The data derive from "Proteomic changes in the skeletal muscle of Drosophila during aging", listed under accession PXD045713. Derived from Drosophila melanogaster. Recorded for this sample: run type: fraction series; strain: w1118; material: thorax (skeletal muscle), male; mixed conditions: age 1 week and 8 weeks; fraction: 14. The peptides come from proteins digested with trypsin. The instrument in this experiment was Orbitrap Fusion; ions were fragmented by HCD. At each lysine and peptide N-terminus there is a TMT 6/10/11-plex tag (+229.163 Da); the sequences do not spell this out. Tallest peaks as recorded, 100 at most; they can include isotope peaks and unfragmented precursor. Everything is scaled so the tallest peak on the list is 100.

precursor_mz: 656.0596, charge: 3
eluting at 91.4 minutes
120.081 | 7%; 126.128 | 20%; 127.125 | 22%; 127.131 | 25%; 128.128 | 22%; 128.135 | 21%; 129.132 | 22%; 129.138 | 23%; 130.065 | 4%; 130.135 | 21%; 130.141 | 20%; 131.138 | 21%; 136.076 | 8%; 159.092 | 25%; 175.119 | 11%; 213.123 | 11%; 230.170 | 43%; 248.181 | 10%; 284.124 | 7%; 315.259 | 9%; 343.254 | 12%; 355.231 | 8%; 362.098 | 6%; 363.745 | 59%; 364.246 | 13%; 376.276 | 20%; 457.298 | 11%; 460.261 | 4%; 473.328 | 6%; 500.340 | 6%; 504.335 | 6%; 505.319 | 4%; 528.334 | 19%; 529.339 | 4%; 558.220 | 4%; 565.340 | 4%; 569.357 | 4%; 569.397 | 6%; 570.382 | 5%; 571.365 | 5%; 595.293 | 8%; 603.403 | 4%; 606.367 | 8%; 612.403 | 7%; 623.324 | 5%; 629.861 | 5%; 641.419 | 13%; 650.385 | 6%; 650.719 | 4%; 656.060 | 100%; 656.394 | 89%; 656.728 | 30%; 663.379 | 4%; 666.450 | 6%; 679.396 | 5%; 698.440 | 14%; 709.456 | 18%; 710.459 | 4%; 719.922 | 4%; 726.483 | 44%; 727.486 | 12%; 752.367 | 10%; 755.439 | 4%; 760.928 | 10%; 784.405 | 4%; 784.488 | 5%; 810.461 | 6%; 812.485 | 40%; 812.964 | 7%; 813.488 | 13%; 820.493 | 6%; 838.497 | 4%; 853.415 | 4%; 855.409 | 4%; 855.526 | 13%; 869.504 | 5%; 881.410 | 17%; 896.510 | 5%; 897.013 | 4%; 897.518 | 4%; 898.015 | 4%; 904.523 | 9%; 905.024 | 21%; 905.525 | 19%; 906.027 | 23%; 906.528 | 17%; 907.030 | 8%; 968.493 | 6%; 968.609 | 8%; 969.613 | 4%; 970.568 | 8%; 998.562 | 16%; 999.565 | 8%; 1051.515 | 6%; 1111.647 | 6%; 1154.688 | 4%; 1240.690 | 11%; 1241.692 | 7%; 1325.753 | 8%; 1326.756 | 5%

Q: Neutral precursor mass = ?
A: The m/z less the proton mass (1.00728), all multiplied by 3, is 1965.157 Da.

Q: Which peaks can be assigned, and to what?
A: 175.119 -> y(1) +R | 726.483 -> y(4) +PPK | 363.745 -> y(4)^2+ | 855.526 -> y(5) +E | 968.609 -> y(6) +I | 1154.688 -> y(7) +W | 1325.753 -> y(9) +GN | 663.379 -> y(9)^2+ | 719.922 -> y(10)^2+ +L | 755.439 -> y(11)^2+ +A | 343.254 -> b(1) +L | 457.298 -> b(2) +N | 528.334 -> b(3) +A | 641.419 -> b(4) +L | 698.440 -> b(5) +G | 812.485 -> b(6) +N | 998.562 -> b(7) +W | 1111.647 -> b(8) +I | 1240.690 -> b(9) +E | 612.403 -> y(3)-NH3 | 709.456 -> y(4)-NH3 | 355.231 -> y(4)-NH3^2+ | 838.497 -> y(5)-NH3 | 315.259 -> a(1) | 500.340 -> a(3) | 784.488 -> a(6) | 970.568 -> a(7) | 650.385 -> parent-NH3^3+ | 656.060 -> parent^3+ | 159.092 -> W immonium | 230.170 -> intact tag | 126.128 -> tag reporter | 127.125 -> tag reporter | 127.131 -> tag reporter | 128.128 -> tag reporter | 128.135 -> tag reporter | 129.132 -> tag reporter | 129.138 -> tag reporter | 130.135 -> tag reporter | 130.141 -> tag reporter | 131.138 -> tag reporter | 364.246 -> y(4)^2+ M+1 | 529.339 -> b(3) M+1 | 650.719 -> parent-NH3^3+ M+1 | 656.394 -> parent^3+ M+1 | 656.728 -> parent^3+ M+2 | 710.459 -> y(4)-NH3 M+1 | 727.486 -> y(4) M+1 | 813.488 -> b(6) M+1 | 969.613 -> y(6) M+1 | 999.565 -> b(7) M+1 | 1241.692 -> b(9) M+1 | 1326.756 -> y(9) M+1

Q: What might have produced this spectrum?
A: LNALGNWIEPPKR
Assignment confidence: confident